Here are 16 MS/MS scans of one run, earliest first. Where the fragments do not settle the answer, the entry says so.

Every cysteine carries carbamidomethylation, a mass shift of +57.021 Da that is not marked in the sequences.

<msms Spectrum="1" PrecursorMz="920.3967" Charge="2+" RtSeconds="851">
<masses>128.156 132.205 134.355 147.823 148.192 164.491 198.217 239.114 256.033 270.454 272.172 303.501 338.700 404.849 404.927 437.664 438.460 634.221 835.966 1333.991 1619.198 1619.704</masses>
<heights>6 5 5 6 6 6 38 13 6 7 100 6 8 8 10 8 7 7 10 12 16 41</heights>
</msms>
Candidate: THNNDDDDVQGNKDPR (confidence 60%)
Fragment ions: y2+ (272.172) | b2+ (239.114)

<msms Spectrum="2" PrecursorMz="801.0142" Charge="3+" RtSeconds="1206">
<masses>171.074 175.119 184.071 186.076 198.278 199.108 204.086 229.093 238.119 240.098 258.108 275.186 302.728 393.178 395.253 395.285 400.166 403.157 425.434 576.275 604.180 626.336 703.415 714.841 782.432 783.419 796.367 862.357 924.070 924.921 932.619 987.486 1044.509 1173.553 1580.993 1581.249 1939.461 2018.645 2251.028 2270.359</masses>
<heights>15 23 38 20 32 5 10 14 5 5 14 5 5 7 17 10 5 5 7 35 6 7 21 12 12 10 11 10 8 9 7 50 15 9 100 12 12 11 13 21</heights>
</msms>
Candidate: none found

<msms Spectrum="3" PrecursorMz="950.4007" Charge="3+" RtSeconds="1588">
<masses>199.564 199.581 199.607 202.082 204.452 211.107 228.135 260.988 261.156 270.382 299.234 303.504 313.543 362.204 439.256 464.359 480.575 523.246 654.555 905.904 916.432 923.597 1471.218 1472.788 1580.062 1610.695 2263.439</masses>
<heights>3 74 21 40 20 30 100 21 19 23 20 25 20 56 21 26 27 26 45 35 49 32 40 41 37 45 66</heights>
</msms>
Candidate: LNSNSNSDNINHNIDDQSCTEDTNK (confidence 60%)
Fragment ions: y2+ (261.156) | y3+ (362.204) | b2+ (228.135) | b2-NH3+ (211.107)

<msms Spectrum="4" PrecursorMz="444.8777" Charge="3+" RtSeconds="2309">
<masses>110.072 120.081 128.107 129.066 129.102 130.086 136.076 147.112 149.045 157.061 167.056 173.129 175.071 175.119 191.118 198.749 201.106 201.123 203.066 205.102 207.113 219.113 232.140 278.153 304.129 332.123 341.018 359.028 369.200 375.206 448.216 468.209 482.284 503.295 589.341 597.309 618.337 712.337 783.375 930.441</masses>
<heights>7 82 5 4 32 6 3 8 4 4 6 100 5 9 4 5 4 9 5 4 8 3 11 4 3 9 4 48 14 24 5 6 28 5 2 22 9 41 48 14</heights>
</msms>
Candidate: unassigned

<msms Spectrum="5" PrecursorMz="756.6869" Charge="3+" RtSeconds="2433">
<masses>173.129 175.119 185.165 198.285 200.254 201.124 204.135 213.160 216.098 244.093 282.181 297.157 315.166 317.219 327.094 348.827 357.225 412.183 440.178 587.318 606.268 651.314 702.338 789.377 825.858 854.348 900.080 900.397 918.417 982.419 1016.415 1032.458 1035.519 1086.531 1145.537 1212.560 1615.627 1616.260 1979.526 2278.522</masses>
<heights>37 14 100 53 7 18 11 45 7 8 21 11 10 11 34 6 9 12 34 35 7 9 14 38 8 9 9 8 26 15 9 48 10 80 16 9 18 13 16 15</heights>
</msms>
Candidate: unidentified

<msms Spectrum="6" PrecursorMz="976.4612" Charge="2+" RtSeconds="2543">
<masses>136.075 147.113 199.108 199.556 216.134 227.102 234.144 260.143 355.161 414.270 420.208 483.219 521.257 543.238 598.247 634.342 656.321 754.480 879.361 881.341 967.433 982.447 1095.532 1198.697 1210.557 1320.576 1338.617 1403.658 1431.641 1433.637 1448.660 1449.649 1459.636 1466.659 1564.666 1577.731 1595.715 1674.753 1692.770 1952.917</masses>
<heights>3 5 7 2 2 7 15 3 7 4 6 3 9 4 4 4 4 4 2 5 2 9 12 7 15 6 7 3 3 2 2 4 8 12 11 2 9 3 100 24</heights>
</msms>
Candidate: none found

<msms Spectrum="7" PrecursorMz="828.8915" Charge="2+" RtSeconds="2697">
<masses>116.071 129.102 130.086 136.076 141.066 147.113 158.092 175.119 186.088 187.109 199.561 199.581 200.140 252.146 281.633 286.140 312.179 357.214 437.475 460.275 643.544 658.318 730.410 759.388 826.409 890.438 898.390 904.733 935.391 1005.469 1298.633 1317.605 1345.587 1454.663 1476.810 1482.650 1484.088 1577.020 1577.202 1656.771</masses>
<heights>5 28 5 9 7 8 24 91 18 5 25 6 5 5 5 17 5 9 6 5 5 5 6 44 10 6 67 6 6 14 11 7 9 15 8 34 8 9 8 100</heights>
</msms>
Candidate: unidentified

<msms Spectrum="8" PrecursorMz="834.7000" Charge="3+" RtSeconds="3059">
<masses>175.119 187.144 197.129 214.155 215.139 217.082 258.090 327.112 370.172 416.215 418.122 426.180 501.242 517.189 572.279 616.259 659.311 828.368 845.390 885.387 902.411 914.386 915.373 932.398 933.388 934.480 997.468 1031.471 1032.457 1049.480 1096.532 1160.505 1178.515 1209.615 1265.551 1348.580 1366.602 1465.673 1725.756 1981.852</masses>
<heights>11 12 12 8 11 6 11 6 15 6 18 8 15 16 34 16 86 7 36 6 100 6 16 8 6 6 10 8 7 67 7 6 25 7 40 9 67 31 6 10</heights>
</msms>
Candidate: LSEENMFSMADIVDQLASDCAR (confidence 30%) / AAFGGSGGRGSSSGGGYSSGSSSYGSGGR with an M+1 precursor (confidence 15%)
The fragments do not clearly separate these candidates.
Fragment ions for the leading candidate: y1+ (175.119) | b18+ (1981.852) | y8-H2O+ (902.411)

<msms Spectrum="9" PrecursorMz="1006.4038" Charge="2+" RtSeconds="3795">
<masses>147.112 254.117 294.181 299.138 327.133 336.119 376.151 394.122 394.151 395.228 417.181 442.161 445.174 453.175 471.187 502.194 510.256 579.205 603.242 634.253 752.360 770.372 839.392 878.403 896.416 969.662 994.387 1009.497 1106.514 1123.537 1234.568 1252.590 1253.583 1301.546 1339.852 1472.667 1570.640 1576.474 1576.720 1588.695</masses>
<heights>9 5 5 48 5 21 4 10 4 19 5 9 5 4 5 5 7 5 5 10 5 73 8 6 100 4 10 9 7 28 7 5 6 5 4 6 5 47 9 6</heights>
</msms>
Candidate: unidentified

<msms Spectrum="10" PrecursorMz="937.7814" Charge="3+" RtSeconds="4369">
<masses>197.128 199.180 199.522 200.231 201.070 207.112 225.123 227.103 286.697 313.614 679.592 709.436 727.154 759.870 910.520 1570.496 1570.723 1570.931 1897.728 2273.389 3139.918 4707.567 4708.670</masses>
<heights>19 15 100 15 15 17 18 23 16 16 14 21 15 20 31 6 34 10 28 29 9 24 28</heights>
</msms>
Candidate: not identified

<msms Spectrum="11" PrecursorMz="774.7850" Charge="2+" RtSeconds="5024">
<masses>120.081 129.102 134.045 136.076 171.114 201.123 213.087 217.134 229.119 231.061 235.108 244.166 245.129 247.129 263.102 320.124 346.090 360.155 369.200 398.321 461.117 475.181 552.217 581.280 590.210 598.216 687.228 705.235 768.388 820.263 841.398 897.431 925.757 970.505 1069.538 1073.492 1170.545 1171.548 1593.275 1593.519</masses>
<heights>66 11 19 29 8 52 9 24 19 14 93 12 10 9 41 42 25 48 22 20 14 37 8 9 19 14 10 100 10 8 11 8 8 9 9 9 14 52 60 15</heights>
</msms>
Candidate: DFGYDPFDDDDLD (confidence 85%)
Precursor error: -1.4 ppm
Protein: Transcriptional regulator (G4LYL4)
Organism: Schistosoma mansoni
Fragment ions: y1+ (134.045) | y2+ (247.129) | b2+ (263.102) | b3+ (320.124) | b5+ (598.216) | y2-H2O+ (229.119) | a2+ (235.108) | internal DDD (346.090) | internal DPF (360.155) | internal DDDD (461.117) | internal DPFD (475.181) | internal PFDDD (590.210) | internal PFDDDD (705.235) | immonium F (120.081) | immonium Y (136.076)

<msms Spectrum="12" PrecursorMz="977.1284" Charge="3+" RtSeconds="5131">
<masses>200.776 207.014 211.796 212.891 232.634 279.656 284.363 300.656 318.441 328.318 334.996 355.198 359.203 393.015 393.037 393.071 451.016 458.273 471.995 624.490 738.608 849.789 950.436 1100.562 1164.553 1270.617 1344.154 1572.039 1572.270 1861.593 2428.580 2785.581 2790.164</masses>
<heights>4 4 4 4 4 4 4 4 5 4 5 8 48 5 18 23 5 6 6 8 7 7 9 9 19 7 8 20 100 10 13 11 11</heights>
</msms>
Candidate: not identified

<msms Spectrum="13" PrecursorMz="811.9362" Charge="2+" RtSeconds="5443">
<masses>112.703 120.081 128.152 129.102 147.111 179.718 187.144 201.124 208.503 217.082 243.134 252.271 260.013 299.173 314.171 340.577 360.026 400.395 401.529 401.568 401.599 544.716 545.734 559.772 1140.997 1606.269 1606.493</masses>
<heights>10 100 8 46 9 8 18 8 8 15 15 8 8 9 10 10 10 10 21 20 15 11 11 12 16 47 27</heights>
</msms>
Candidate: no confident match

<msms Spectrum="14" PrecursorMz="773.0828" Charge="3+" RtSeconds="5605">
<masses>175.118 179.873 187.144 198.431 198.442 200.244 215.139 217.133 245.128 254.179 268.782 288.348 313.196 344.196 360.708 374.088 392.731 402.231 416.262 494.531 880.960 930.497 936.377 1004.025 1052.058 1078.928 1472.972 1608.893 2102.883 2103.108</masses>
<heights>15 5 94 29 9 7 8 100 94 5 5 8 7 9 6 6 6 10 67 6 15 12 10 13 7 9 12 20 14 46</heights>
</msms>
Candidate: TIPFVSTFAAFLTRSFDQIR (confidence 55%)
Fragment ions: y1+ (175.118) | y3+ (416.262) | y18+ (2103.108) | y18++ (1052.058) | b2+ (215.139) | a2+ (187.144) | internal PFV (344.196)

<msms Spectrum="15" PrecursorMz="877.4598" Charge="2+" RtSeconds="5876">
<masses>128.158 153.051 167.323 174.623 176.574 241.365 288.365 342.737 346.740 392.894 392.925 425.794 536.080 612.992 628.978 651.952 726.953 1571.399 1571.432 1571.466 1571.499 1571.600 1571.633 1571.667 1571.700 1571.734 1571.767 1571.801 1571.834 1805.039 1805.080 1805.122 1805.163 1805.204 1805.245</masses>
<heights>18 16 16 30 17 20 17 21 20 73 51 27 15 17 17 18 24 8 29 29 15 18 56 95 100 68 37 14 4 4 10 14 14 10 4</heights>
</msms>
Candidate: no peptide assigned

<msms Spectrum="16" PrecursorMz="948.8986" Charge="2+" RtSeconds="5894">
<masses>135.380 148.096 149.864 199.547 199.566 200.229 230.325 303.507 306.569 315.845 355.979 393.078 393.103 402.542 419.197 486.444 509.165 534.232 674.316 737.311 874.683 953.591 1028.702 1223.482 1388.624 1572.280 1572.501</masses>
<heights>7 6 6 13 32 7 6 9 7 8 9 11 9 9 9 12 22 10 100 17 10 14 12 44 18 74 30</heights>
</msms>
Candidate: no reliable match

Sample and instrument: Sample: Schistosoma mansoni. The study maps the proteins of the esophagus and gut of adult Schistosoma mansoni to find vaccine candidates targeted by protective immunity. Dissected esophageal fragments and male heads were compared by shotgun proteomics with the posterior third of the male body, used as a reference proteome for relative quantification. Digest: trypsin.